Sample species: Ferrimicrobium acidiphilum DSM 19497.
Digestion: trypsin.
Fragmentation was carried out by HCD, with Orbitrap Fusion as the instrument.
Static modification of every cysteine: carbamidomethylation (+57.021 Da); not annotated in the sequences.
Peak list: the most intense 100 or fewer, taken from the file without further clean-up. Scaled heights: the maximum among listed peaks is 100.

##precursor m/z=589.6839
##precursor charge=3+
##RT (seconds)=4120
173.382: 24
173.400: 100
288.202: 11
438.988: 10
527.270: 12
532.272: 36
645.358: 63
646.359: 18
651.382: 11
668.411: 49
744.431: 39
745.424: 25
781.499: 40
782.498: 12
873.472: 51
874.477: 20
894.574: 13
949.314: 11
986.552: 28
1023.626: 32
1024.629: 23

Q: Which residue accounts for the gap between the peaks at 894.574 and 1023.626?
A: Gap of 129.052 observed, consistent with residue mass 129.043 for glutamate (E).

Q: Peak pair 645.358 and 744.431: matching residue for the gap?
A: The interval measures 99.073 and matches valine (V), residue mass 99.068.

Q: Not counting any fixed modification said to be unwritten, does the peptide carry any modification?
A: No, nothing to report.

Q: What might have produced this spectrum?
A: KLQAQVLLEVIDEIR
Conf.: 99%

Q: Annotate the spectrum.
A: 645.358 is y5, 873.472 is y7, 668.411 is b6, 781.499 is b7, 744.431 is y6, 532.272 is y4, 1023.626 is b9, 986.552 is y8, 1024.629 is b9 isotope, 874.477 is y7 isotope, 646.359 is y5 isotope, 894.574 is b8, 782.498 is b7 isotope, 288.202 is y2, 651.382 is b6-NH3

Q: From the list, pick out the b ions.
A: b6, b7, b8 and b9.